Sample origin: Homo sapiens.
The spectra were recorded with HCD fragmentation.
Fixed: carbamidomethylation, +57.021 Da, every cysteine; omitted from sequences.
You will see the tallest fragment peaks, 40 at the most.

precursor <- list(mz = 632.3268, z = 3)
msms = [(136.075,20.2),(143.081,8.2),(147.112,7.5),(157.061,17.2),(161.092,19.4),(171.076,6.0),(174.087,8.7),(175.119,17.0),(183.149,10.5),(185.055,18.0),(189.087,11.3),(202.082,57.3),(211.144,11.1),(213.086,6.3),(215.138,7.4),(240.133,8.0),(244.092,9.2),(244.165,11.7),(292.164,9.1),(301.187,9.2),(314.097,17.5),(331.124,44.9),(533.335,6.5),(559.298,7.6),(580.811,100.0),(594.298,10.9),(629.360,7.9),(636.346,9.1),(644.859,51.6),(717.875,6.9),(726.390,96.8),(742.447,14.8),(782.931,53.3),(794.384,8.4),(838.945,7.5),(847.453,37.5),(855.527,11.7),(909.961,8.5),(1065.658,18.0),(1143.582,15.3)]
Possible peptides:
  SNELYKPLRAEGTNFR 99%
PTMs: none | Mass error: -5.9 ppm | Cleavages seen: 8 of 15 | Protein's organism: Homo sapiens | Measured neutral mass: 1893.959 Da
Peak labels: y1 = 175.119; y5 = 594.298; y7 = 794.384; y10(2+) = 580.811; y11(2+) = 644.859; y12(2+) = 726.390; y13(2+) = 782.931; y14(2+) = 847.453; b2 = 202.082; b3 = 331.124; y10-NH3 = 1143.582; y11-NH3(2+) = 636.346; y12-NH3(2+) = 717.875; y14-NH3(2+) = 838.945; b2-NH3 = 185.055; b3-NH3 = 314.097; a2 = 174.087; internal-PL-CO = 183.149; internal-PL = 211.144; internal-NE = 244.092; internal-YK = 292.164; imm(Y) = 136.075
Likely co-fragmented peptide: TSSSETEEKKPEKPLILQSLGPK (4+, m/z 632.35): y1 = 147.112; b2 = 189.087; y2 = 244.165; y3 = 301.187; y6 = 629.360; y7 = 742.447; y8 = 855.527; y10 = 1065.658